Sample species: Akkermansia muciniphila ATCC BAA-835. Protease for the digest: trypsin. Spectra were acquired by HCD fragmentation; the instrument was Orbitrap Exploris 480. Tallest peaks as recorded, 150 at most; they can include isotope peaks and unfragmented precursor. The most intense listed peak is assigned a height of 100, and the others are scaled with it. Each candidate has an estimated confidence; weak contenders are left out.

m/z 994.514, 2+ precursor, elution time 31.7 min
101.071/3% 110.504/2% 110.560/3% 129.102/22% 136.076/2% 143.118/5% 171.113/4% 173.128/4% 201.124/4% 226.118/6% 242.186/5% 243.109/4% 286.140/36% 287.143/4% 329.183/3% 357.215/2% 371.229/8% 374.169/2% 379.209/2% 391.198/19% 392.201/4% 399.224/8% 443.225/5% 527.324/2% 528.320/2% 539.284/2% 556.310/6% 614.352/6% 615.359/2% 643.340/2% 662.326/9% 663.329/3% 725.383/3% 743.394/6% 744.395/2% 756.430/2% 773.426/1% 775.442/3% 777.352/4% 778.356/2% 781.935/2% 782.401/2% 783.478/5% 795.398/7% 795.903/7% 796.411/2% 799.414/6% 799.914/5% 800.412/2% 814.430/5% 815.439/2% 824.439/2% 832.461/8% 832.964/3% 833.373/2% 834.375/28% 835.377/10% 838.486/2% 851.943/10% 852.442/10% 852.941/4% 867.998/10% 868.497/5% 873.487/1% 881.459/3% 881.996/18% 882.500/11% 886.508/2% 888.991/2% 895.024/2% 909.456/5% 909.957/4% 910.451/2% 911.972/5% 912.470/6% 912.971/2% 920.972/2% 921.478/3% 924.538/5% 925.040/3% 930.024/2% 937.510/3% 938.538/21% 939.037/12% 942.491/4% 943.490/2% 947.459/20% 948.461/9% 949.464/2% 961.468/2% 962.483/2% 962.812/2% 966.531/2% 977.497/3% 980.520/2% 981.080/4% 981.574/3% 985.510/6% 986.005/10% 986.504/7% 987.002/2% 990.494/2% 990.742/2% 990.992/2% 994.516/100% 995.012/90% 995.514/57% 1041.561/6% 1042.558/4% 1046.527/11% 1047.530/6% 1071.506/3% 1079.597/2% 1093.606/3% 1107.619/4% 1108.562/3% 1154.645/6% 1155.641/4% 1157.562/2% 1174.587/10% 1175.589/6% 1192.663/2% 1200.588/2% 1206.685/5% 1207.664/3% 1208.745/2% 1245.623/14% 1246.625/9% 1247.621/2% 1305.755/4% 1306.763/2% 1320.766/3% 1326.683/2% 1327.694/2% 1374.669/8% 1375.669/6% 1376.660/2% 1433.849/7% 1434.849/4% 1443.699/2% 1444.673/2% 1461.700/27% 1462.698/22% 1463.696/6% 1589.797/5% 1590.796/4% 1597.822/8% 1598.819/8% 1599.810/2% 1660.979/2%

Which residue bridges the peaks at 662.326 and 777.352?
The gap amounts to 115.026; the matching residue is aspartate (D) at residue mass 115.027.

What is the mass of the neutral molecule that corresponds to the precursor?
1987.013 Da, obtained as 2 × (m/z − 1.00728).

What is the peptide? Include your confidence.
#1 GIDLKSEAQVIGDRDPQF [99%]

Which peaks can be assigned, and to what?
- 101.071: Q immonium
- 143.118: a2
- 171.113: b2
- 226.118: internal PQ
- 242.186: internal LK
- 286.140: b3
- 287.143: b3 M+1
- 357.215: internal DLK
- 371.229: a4
- 374.169: y3-NH3
- 391.198: y3
- 392.201: y3 M+1
- 399.224: b4
- 527.324: b5
- 614.352: b6
- 615.359: b6 M+1
- 662.326: y5
- 663.329: y5 M+1
- 725.383: b7-H2O
- 743.394: b7
- 744.395: b7 M+1
- 777.352: y6
- 778.356: y6 M+1
- 795.398: y14^2+
- 795.903: y14^2+ M+1
- 796.411: y14^2+ M+2
- 799.414: b15^2+
- 799.914: b15^2+ M+1
- 800.412: b15^2+ M+2
- 814.430: b8
- 815.439: b8 M+1
- 834.375: y7
- 835.377: y7 M+1
- 851.943: y15^2+
- 852.442: y15^2+ M+1
- 852.941: y15^2+ M+2
- 909.456: y16^2+
- 909.957: y16^2+ M+1
- 910.451: y16^2+ M+2
- 911.972: b17^2+
- 912.470: b17^2+ M+1
- 912.971: b17^2+ M+2
- 942.491: b9
- 943.490: b9 M+1
- 947.459: y8
- 948.461: y8 M+1
- 949.464: y8 M+2
- 985.510: parent-H2O^2+
- 986.005: parent-H2O^2+ M+1
- 986.504: parent-H2O^2+ M+2
- 987.002: parent-H2O^2+ M+3
- 1041.561: b10
- 1042.558: b10 M+1
- 1046.527: y9
- 1047.530: y9 M+1
- 1154.645: b11
- 1155.641: b11 M+1
- 1157.562: y10-NH3
- 1174.587: y10
- 1175.589: y10 M+1
- 1245.623: y11
- 1246.625: y11 M+1
- 1247.621: y11 M+2
- 1326.683: b13
- 1327.694: b13 M+1
- 1374.669: y12
- 1375.669: y12 M+1
- 1376.660: y12 M+2
- 1443.699: y13-H2O
- 1444.673: y13-NH3
- 1461.700: y13
- 1462.698: y13 M+1
- 1463.696: y13 M+2
- 1589.797: y14
- 1590.796: y14 M+1
- 1597.822: b15
- 1598.819: b15 M+1
- 1599.810: b15 M+2

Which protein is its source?
Multifunctional fusion protein (murB, B2UPW2), residues 748 to 765.

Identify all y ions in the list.
y3, y5, y6, y7, y8, y9, y10, y11, y12, y13, y14, y15 and y16.